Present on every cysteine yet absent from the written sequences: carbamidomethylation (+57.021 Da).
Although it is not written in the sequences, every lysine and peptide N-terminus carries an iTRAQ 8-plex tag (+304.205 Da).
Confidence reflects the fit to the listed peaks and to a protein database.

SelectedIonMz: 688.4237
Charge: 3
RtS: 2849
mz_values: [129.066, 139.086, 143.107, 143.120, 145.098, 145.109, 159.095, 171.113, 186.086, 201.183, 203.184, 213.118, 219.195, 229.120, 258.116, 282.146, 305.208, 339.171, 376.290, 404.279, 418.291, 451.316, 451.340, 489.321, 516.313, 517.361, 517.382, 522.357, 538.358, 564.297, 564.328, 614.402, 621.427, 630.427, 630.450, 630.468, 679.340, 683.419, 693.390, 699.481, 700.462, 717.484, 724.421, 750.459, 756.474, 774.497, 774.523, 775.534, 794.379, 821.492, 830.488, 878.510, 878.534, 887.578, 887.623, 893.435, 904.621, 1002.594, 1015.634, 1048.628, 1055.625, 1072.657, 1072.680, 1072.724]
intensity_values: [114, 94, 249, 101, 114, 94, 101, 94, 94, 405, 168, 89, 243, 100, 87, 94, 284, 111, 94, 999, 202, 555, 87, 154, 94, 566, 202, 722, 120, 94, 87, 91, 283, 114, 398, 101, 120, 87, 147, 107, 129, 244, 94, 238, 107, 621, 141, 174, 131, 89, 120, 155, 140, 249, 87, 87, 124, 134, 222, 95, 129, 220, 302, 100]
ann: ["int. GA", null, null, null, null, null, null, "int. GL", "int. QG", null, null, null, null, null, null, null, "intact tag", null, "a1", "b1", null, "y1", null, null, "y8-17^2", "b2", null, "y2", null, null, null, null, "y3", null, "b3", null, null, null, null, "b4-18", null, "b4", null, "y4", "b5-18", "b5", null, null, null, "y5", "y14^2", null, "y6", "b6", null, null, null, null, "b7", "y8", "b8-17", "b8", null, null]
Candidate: VLLSGLQGLGAEVAK
How sure: 99%
Modifications: only the fixed ones
Chemical formula: C79[13C]14H163N23[15N]2O26
Share of listed intensity explained: 56%
Bonds covered: 14 of 14
Neutral mass: 2062.249 Da
Order not shown by the fragments: none

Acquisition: The origin of the sample is Felis catus. The sample: time: 7 days post-infection. Protease for the digest: trypsin. Spectrometer: TripleTOF 5600.